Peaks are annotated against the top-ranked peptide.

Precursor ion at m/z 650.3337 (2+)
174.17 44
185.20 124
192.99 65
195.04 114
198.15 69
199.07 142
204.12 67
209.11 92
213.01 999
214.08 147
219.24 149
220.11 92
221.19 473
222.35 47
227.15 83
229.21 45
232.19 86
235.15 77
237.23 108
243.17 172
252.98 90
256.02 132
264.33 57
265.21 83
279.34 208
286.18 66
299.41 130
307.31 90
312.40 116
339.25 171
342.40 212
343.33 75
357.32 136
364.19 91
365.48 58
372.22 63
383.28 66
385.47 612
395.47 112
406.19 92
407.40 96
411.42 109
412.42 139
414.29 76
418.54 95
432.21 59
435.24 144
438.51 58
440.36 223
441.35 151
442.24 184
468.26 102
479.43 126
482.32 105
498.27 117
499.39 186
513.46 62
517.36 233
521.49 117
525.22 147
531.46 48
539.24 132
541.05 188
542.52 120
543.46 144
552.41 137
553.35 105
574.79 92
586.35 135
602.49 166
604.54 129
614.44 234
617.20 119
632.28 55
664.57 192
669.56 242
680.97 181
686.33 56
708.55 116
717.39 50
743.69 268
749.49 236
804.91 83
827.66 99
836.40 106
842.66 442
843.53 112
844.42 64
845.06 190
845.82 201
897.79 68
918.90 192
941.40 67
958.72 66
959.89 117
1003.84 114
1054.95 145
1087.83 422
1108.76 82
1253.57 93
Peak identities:
m/z 185.20: a2
m/z 213.01: b2
m/z 342.40: b3
m/z 385.47: y3
m/z 438.51: b4-H2O
m/z 499.39: y4
m/z 614.44: y5
m/z 669.56: b6-NH3
m/z 686.33: b6
m/z 743.69: y6
m/z 958.72: y8
m/z 1087.83: y9
m/z 1108.76: b10-NH3
Peptide: VLENTEDNPIR
Conf.: 0.99
Modified residues: none | Error: +4.8 ppm | Explained intensity: 25% | Backbone bonds with an ion: 6 of 10 | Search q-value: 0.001 | Organism: Mus musculus | Order not shown by the fragments: V1-L2, N4-T5, P9-R11

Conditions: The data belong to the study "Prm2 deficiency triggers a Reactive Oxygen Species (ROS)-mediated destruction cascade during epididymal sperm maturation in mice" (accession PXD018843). The sample analysed here came from Mus musculus. The study asks how loss of protamine 2 causes secondary sperm defects in mice. Epididymal sperm proteomes of Prm2-deficient, heterozygous and wild-type males were compared by label-free quantitative proteomics. Proteins were subjected to digestion with trypsin. Instrument = LTQ Orbitrap Elite; fragmentation = CID. MS2 resolution: low (0.5 m/z tolerance).